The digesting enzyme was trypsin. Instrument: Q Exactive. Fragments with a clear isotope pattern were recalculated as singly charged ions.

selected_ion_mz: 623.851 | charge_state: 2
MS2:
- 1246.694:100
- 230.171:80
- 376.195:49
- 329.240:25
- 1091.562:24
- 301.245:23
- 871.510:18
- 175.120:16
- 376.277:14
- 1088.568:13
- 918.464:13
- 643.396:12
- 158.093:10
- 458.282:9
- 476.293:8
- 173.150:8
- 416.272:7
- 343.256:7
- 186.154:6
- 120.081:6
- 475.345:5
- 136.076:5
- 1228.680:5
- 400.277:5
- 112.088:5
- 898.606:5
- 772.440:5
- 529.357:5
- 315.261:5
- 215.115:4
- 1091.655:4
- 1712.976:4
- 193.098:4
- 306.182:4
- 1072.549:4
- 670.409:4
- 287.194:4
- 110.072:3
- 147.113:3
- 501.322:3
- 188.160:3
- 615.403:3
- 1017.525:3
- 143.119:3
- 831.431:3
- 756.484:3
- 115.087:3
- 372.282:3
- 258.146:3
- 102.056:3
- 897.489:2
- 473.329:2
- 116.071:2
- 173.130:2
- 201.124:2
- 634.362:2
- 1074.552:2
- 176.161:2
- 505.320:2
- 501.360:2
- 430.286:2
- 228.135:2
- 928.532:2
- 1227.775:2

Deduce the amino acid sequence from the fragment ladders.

A precursor at m/z 623.851 with charge 2+ means a neutral mass of 1245.687 Da.

y ions read from the C-terminal end; the starting point is water plus a proton (19.018):
y1 175.120: +156.102 = R
y? 376.195: +201.075 = possibly N + S
y? 831.431: +455.236 = an open gap
y? 918.464: +87.033 = S
Gap between the last y ion and the whole peptide (MH+): 328.23 = V with the terminal +229.16

Beginning at a proton (1.007), read the b ions from the N-terminus:
b1 329.240: +328.233 = V with the terminal +229.16
b2 416.272: +87.032 = S
b3 529.357: +113.085 = L/I
b4 643.396: +114.039 = N
b5 756.484: +113.088 = L/I
b6 871.510: +115.026 = D
b7 928.532: +57.022 = G
Beyond the last b ion, up to the whole peptide (MH+, less water): 300.15 = an open gap

From b 928.532, y 175.120 and the neutral mass: 144.05 = possibly G + S

These steps get as far as [TMT6plex]-VSLNLDG[144.05]R, leaving the gaps open. Mass does not tell L from I, so L stands for either.

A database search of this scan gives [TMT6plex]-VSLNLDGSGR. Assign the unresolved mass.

144.05 Da is SG, whose residues add up to 144.053.
Peptide mass: 1245.688 Da (calculated).

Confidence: high, 99%
Fragment annotation: 175.120 (y1), 376.195 (y4), 831.431 (y8), 918.464 (y9), 329.240 (b1), 416.272 (b2), 529.357 (b3), 643.396 (b4), 756.484 (b5), 871.510 (b6), 928.532 (b7), 158.093 (y1-NH3), 215.115 (y2-NH3), 301.245 (a1), 501.360 (a3), 615.403 (a4), 1246.694 (prec), 112.088 (Imm-R-NH3), 230.171 (tag ion)